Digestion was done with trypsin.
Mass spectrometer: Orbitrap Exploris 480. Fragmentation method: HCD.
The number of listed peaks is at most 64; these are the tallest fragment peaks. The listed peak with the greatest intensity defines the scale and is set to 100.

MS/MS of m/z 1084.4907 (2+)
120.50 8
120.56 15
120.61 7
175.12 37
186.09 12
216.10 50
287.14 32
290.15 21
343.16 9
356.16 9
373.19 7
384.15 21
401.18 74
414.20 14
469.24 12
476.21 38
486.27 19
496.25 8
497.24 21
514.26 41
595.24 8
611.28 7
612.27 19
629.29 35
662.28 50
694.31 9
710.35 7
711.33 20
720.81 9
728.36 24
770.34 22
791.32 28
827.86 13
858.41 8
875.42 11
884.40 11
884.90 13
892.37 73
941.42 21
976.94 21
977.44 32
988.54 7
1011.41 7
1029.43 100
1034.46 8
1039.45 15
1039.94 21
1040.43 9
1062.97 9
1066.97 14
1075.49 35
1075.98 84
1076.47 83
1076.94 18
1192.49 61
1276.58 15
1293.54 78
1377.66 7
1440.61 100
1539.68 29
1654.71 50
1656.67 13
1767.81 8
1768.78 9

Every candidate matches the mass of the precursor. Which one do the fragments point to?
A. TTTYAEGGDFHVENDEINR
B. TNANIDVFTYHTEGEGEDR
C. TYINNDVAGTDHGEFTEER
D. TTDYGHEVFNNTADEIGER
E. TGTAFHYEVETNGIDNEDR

Answer: B

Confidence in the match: 0.99
Fragment assignments:
| m/z | ion |
|---|---|
| 175.12 | y1 |
| 290.15 | y2 |
| 476.21 | y4 |
| 662.28 | y6 |
| 791.32 | y7 |
| 892.37 | y8 |
| 1029.43 | y9 |
| 1192.49 | y10 |
| 1293.54 | y11 |
| 1440.61 | y12 |
| 720.81 | y12++ |
| 1539.68 | y13 |
| 770.34 | y13++ |
| 1654.71 | y14 |
| 827.86 | y14++ |
| 884.40 | y15++ |
| 941.42 | y16++ |
| 976.94 | y17++ |
| 216.10 | b2 |
| 287.14 | b3 |
| 401.18 | b4 |
| 514.26 | b5 |
| 629.29 | b6 |
| 728.36 | b7 |
| 1377.66 | b12 |
| 1011.41 | y9-H2O |
| 384.15 | b4-NH3 |
| 496.25 | b5-H2O |
| 497.24 | b5-NH3 |
| 611.28 | b6-H2O |
| 612.27 | b6-NH3 |
| 710.35 | b7-H2O |
| 711.33 | b7-NH3 |
| 858.41 | b8-NH3 |
| 373.19 | a4 |
| 486.27 | a5 |
| 186.09 | internal NA |
| 343.16 | internal NID |
| 414.20 | internal ANID |
| 884.90 | y15++ isotope |
| 977.44 | y17++ isotope |